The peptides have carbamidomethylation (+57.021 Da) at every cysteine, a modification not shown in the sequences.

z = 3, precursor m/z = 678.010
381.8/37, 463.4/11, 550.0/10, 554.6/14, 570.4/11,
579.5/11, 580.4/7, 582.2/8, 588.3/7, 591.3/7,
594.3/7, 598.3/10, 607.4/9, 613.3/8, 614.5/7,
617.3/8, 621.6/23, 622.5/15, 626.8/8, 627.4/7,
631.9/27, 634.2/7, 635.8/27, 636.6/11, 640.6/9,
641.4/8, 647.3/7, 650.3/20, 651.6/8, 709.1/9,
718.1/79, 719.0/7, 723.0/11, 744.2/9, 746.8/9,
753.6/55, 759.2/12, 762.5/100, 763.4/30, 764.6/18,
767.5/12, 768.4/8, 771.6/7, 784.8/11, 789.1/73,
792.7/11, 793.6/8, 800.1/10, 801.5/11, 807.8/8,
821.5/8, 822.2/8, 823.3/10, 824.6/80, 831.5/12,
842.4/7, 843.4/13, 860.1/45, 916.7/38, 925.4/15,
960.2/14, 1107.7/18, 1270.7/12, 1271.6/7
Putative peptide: LSLAAAAGDPFAYPGAGGLYK with a sodium ion in place of a proton (+21.982 Da); the site is not settled [probable]
Ions assigned: 762.5 is y8, 824.6 is y17++, 718.1 is y14++, 789.1 is y16++, 753.6 is y15++, 860.1 is y18++, 916.7 is y19++, 381.8 is y8++, 763.4 is y8 13C, 635.8 is b13++, 1107.7 is b12, 925.4 is y9, 554.6 is b12++, 960.2 is y20++, 1270.7 is b13, 570.4 is a7, 463.4 is y9++ or y4-NH3, 598.3 is b7, 626.8 is b13-H2O++, 647.3 is y7-H2O, 591.3 is y6-NH3, 1271.6 is b13 13C

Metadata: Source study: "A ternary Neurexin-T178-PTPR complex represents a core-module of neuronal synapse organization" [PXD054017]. Species in the dataset: Mus musculus and Rattus norvegicus. Experimental condition: material: brain membrane fraction; treatment: affinity purification with anti-RTN4R; method: Orbitrap Elite, CID top10. The protease used was trypsin. Fragment masses are of low resolution, good to about 0.5 m/z.